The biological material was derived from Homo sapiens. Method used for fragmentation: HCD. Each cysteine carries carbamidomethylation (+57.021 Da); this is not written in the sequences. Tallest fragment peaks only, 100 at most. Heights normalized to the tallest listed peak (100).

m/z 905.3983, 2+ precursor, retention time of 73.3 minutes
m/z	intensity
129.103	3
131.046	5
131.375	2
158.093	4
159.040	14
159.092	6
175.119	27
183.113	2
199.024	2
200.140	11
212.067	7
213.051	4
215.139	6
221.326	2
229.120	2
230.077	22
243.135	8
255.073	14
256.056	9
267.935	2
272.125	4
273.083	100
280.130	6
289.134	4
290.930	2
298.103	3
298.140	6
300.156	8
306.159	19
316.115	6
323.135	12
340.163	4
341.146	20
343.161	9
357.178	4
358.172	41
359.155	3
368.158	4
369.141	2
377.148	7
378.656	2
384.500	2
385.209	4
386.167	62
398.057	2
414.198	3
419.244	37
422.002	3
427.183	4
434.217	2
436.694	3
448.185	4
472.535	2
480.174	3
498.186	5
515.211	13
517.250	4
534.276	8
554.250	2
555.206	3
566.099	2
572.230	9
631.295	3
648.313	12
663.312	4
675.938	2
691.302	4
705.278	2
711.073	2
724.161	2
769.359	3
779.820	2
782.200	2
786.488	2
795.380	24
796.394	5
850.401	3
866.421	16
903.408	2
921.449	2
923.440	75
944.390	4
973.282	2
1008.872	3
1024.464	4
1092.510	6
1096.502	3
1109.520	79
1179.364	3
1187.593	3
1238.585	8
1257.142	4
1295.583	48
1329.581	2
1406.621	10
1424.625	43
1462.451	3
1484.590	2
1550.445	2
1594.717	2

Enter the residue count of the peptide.
It has 15 residues.

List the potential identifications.
1. [Carbamyl]-DNIEGEWGAFNDIMR (firm, 99%)

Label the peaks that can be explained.
175.119 (y1), 306.159 (y2), 419.244 (y3), 534.276 (y4), 648.313 (y5), 795.380 (y6), 866.421 (y7), 923.440 (y8), 1109.520 (y9), 1295.583 (y11), 1424.625 (y12), 769.359 (y13++), 159.040 (b1), 273.083 (b2), 386.167 (b3), 515.211 (b4), 572.230 (b5), 158.093 (y1-NH3), 289.134 (y2-NH3), 1406.621 (y12-H2O), 255.073 (b2-H2O), 256.056 (b2-NH3), 368.158 (b3-H2O), 369.141 (b3-NH3), 498.186 (b4-NH3), 555.206 (b5-NH3), 131.046 (a1), 358.172 (a3), 215.139 (IE-CO internal), 229.120 (DI internal), 230.077 (ND internal), 243.135 (IE internal), 298.103 (EGE-H2O internal), 300.156 (IEG internal), 316.115 (EGE internal), 343.161 (NDI internal), 357.178 (NIE internal), 377.148 (FND internal), 414.198 (NIEG internal), 448.185 (AFND internal), 159.092 (imm. W)

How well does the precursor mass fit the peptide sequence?
Calculated m/z 905.3967 implies an error of +1.8 ppm.

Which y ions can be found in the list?
y1, y2, y3, y4, y5, y6, y7, y8, y9, y11, y12 and y13.

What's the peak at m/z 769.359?
The ion y13++ accounts for m/z 769.359: the last 13 residues (IEGEWGAFNDIMR), charge 2+.

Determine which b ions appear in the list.
b1, b2, b3, b4 and b5.